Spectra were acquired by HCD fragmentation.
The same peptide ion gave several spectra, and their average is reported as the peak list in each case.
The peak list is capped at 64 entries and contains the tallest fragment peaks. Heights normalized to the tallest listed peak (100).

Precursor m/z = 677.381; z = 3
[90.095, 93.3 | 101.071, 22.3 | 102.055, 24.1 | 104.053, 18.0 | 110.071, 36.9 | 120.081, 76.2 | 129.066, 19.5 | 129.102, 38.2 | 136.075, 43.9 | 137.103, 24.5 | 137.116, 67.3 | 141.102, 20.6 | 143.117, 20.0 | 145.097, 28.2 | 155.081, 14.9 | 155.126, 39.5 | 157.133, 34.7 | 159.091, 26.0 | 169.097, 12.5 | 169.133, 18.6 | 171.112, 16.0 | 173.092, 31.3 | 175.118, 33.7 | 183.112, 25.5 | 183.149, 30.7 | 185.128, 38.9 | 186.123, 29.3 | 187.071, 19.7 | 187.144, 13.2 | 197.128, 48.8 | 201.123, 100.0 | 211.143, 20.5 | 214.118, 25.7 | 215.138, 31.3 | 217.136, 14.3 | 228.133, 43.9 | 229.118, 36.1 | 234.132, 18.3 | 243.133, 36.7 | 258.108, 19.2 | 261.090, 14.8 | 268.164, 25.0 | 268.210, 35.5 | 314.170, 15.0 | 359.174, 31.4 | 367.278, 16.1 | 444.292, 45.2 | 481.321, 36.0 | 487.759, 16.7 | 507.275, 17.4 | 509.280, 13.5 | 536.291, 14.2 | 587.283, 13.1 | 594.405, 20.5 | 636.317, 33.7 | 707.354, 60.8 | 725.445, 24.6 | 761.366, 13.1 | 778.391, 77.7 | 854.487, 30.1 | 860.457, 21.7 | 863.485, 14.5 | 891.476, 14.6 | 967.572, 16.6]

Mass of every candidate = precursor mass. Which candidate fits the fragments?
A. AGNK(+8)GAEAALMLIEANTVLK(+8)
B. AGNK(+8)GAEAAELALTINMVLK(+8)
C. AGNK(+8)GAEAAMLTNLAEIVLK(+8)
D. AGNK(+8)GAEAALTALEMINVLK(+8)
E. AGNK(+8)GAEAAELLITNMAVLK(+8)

Answer: D
How many b and y ions does each candidate match? 9 for A, 9 for B, 8 for C, 14 for D and 8 for E.

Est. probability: 0.99
Peak assignments:
a2 101.07
imm. E 102.06
imm. M 104.05
b2 129.07
y1-H2O 137.12
y1 155.13
GAE internal 258.11
y2 268.21
ALE internal 314.17
MIN internal 359.17
y3 367.28
y4 481.32
b11-H2O 2+ 487.76
b6 507.28
y5 594.41
b7 636.32
b8 707.35
y6 725.45
b9-NH3 761.37
b9 778.39
y7 854.49
a10 863.49
b10 891.48
y8 967.57